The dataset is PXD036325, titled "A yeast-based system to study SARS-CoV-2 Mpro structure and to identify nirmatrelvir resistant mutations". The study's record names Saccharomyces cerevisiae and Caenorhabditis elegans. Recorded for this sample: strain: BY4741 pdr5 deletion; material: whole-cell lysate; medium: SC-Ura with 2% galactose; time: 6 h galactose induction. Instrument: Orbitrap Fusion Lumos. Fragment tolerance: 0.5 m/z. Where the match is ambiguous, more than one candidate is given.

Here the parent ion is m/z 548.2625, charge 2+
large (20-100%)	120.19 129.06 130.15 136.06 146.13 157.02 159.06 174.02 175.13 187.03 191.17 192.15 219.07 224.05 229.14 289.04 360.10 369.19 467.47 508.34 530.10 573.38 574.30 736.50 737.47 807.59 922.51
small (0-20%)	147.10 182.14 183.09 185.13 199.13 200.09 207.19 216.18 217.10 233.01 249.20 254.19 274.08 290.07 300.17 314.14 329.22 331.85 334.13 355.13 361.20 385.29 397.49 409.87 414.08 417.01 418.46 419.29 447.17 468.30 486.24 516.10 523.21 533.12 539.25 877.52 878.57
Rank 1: (ac)-MDAYSTRPL (0.99)
PTMs: acetylation on the N-terminus; Elemental formula: C47H74N12O16S; Calculated monoisotopic mass: 1094.5066 Da; Order not fixed by the main ion series: P8-L9
Explained peaks:
136.06,Imm-Y
146.13,a1
174.02,b1
229.14,y2
289.04,b2
360.10,b3
361.20,b3 M+1
385.29,y3
486.24,y4
523.21,b4
539.25,prec-18^2+
573.38,y5
574.30,y5 M+1
736.50,y6
737.47,y6 M+1
807.59,y7
922.51,y8